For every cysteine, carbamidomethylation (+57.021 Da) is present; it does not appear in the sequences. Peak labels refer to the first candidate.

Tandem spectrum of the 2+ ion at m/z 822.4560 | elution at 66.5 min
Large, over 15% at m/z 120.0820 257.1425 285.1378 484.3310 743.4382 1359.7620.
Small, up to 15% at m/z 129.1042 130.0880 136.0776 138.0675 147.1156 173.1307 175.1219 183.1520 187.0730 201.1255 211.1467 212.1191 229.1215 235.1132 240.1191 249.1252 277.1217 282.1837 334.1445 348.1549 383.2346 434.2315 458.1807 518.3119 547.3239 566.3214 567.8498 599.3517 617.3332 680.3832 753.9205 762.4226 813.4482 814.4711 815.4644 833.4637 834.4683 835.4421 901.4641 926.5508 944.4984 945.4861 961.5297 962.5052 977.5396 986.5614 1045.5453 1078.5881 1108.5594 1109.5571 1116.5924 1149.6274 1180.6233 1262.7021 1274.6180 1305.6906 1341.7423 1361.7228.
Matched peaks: 147.1156 -> y1 +K, 434.2315 -> y4 +SAE, 743.4382 -> y7 +PVI, 814.4711 -> y8 +A, 977.5396 -> y9 +Y, 1078.5881 -> y10 +T, 1149.6274 -> y11 +A, 1262.7021 -> y12 +L, 1359.7620 -> y13 +P, 680.3832 -> y13++, 753.9205 -> y14++ +F, 285.1378 -> b2 +HF, 566.3214 -> b5 +PLA, 901.4641 -> b8 +TYA, 129.1042 -> y1-H2O, 130.0880 -> y1-NH3, 1341.7423 -> y13-H2O, 257.1425 -> a2, 813.4482 -> parent-H2O++, 173.1307 -> int. IS-CO, 183.1520 -> int. PL-CO, 201.1255 -> int. IS, 211.1467 -> int. PL, 282.1837 -> int. PLA, 383.2346 -> int. PLAT, 617.3332 -> int. PLATYA, 120.0820 -> immonium F, 136.0776 -> immonium Y
ID: HFPLATYAPVISAEK (99%)
Modified residues: none
Formula: C78H118N18O21
Calculated mass: 1642.8719 Da
Precursor mass error: +15.5 ppm
Bonds covered: 10 of 14
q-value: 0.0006
Measured neutral mass: 1642.897 Da

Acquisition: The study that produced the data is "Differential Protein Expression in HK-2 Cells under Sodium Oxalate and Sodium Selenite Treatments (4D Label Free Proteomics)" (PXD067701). Biological source: Homo sapiens. Conditions of this sample: strain: HK-2; material: cells; treatment: sodium oxalate. The proteins were cleaved with trypsin. Measured on Q Exactive (HCD).